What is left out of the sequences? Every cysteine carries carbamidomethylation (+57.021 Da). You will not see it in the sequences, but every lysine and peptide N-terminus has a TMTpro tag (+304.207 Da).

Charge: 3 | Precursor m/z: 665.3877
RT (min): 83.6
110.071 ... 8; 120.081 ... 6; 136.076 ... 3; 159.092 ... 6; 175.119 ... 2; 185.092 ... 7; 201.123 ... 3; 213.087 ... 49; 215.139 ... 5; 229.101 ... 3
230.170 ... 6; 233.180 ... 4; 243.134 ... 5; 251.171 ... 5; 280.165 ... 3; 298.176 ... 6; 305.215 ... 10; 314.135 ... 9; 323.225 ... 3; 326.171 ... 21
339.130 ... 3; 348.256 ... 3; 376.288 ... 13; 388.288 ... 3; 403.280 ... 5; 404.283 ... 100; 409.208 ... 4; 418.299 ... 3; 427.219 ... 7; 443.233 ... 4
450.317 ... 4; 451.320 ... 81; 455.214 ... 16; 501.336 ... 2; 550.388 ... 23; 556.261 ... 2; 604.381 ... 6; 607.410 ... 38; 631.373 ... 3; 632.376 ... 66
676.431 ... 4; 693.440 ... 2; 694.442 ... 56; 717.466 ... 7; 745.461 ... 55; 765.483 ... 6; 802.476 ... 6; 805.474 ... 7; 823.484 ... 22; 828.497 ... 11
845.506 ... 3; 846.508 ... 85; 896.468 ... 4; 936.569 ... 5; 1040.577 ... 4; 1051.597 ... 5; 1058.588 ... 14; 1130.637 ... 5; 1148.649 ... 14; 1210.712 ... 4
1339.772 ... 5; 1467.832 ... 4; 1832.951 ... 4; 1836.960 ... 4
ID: VPMITPDLESGVK
Assignment confidence: 99%
Formula: C77[13C]14H154N16[15N]4O26S; Error: -0.1 ppm; Backbone bonds with an ion: 12 of 12; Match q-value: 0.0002; Order not fixed by the main ion series: none
Fragment matches:
b1	404.283
b5	846.508
y1	451.320
b3	632.376
y4	694.442
b4	745.461
internal-PD	213.087
y3	607.410
y2	550.388
y5	823.484
internal-PDL	326.171
internal-PDLE	455.214
b7	1058.588
y8	1148.649
a1	376.288
b5-H2O	828.497
cleaved tag	305.215
internal-TPD	314.135
a4	717.466
internal-ITPD	427.219
y5-H2O	805.474
internal-PD-CO	185.092
a3	604.381
internal-IT	215.139
internal-LE	243.134
y7	1051.597
y8-H2O	1130.637
y6	936.569
b7-H2O	1040.577
internal-PMIT	443.233
y4-H2O	676.431
internal-PM	229.101
b2	501.336

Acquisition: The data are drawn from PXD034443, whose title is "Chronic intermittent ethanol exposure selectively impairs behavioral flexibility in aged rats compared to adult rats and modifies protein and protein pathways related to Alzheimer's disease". Sample organism: Rattus norvegicus. Enzymatic digestion was performed using trypsin. Tandem mass spectra were obtained on Q Exactive HF.